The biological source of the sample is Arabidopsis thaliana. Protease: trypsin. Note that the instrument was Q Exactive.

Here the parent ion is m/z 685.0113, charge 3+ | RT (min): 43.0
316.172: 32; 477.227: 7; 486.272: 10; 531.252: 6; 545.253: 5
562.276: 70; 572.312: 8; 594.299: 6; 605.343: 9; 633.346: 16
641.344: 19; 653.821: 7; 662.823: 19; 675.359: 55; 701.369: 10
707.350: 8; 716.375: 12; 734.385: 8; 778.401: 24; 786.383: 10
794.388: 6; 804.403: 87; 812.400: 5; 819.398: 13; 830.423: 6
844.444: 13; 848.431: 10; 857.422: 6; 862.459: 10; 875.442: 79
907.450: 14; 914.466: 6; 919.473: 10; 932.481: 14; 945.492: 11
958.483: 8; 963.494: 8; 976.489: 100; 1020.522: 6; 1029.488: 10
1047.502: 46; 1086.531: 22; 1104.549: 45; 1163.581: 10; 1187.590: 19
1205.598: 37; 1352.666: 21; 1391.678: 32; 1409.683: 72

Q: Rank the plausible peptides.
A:
1. SQPAFLGFTQTAEIWNSR	very high

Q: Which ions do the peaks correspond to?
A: y8 (976.489); y6 (804.403); y7 (875.442); y12 (1409.683); y4 (562.276); y5 (675.359); y9 (1104.549); y10 (1205.598); y12-H2O (1391.678); y9-H2O (1086.531); y11 (1352.666); y10-H2O (1187.590); int PAFLGF (633.346); y16 2+ (919.473); int PAFLG (486.272); b7 (701.369); b8 (848.431); y8-H2O (958.483); y7-H2O (857.422); b8-H2O (830.423); y10-H2O 2+ (594.299); y4-NH3 (545.253)

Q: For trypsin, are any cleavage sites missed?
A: Missed sites: 0.

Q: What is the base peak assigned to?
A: The signal at m/z 976.489 is annotated y8: the last 8 residues (TAEIWNSR), charge 1+.